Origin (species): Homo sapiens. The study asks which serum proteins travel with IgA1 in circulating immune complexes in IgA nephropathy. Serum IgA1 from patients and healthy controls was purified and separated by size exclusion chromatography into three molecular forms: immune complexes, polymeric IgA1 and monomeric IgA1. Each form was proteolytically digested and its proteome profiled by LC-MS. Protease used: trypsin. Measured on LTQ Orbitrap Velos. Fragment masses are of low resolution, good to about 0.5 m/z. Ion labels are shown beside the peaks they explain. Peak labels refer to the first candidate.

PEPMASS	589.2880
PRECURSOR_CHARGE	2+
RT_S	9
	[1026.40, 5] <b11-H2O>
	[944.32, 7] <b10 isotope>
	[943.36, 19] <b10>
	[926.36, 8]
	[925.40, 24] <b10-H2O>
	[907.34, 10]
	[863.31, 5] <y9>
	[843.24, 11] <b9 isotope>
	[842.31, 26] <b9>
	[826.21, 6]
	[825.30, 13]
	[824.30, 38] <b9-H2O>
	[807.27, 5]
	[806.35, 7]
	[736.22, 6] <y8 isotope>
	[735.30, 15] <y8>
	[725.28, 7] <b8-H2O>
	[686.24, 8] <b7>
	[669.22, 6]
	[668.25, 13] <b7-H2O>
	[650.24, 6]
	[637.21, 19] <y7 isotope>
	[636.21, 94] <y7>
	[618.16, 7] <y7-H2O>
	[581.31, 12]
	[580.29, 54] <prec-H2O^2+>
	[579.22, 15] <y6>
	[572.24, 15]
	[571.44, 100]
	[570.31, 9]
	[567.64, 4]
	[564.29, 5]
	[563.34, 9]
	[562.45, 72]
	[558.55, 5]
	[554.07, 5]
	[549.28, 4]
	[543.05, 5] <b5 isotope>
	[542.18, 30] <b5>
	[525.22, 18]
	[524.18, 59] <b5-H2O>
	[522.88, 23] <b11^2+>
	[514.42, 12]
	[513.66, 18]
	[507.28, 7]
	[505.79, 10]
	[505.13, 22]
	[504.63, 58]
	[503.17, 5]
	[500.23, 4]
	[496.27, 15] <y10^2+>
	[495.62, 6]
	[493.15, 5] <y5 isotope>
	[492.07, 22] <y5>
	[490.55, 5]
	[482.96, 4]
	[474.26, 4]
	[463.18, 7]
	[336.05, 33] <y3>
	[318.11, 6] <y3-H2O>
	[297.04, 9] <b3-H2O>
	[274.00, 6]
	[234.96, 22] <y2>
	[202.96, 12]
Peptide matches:
1. EGKQVGSGVTTD: 99%
PTMs: none; Chemical formula: C47H80N14O21; Mass error: -0.7 ppm; Share of listed intensity explained: 55%; Bond coverage: 9 of 11; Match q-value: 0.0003; Measured neutral mass: 1176.561 Da; Peptide ends: one end was not made by the enzyme; Residues the ladder does not order: E1-G2, G8-V9